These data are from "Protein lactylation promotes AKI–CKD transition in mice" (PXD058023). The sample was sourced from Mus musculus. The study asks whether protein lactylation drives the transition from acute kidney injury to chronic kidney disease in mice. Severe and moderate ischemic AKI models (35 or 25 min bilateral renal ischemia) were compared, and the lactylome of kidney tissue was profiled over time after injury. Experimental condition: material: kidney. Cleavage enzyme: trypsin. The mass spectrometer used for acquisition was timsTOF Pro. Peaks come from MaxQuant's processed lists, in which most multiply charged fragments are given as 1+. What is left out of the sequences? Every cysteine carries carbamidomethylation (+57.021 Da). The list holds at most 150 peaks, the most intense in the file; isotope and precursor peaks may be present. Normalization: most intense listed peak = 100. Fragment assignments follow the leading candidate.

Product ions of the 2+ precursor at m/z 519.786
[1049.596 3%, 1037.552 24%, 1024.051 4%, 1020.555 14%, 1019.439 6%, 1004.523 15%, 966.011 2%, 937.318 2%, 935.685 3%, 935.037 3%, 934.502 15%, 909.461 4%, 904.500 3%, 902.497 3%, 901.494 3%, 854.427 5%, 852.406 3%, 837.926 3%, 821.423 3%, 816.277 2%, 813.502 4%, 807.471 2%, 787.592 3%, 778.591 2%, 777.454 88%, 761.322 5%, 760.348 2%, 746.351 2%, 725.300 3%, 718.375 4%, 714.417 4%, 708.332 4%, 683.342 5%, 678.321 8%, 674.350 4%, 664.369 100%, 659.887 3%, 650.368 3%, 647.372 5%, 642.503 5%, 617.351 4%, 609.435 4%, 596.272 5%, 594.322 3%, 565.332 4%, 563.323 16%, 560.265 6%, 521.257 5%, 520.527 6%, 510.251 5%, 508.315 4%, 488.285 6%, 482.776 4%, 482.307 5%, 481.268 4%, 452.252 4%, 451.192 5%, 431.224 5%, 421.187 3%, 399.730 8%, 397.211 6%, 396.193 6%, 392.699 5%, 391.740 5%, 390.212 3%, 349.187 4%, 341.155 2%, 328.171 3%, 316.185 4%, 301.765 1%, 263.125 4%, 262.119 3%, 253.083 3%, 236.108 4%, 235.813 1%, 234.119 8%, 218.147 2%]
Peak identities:
218.147: y2
262.119: b2
316.185: int. TK(hib)
349.187: y3
563.323: y4
664.369: y5
777.454: y6
821.423: b6
Possible sequences: {"NFITK(hib)MAK": "high, 90%"}
PTMs: hydroxyisobutyrylation on K5
Formula: C47H79N11O13S
Calculated mass: 1037.5580 Da
Matched intensity: 40%
Protein's organism: Mus musculus